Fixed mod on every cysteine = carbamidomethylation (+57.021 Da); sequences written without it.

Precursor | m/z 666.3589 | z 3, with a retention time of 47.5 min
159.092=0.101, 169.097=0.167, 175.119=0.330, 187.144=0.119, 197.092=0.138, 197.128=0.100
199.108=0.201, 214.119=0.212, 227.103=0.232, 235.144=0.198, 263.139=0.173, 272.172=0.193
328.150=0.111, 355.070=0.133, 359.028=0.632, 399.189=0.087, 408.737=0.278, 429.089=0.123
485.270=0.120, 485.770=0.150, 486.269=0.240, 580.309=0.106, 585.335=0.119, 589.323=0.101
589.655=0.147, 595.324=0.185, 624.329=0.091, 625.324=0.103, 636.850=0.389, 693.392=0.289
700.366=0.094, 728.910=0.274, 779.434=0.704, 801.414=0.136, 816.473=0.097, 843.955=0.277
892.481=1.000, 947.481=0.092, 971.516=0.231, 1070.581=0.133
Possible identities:
1. VNPETAIIEVDGDRIVTR (prob. 99%)
Elemental formula: C85H145N25O30
Cleavages seen: 9 of 17
Protein: Pseudouridine synthase (rluB, Q0RNI8)
Protein positions: 55-72
Protein's organism: Frankia alni
Precursor neutral mass: 1996.055 Da
Order not shown by the fragments: V1-N2, E9-D11, G12-T17
Annotation: y1 = 175.12 | b2-NH3 = 197.09 | internal PE-CO = 199.11 | b2 = 214.12 | internal PE = 227.10 | internal PET = 328.15 | internal PETA = 399.19 | y7++ = 408.74 | y10++ = 580.31 | y16+++ = 595.32 | y11++ = 636.85 | y12++ = 693.39 | y13++ = 728.91 | y14++ = 779.43 | y7 = 816.47 | y15++ = 843.96 | y16++ = 892.48

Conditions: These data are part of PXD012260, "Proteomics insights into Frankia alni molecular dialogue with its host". Species of origin: Frankia alni ACN14a. Sample conditions: strain: ACN14a. The digesting enzyme was trypsin. Instrument used: Q Exactive.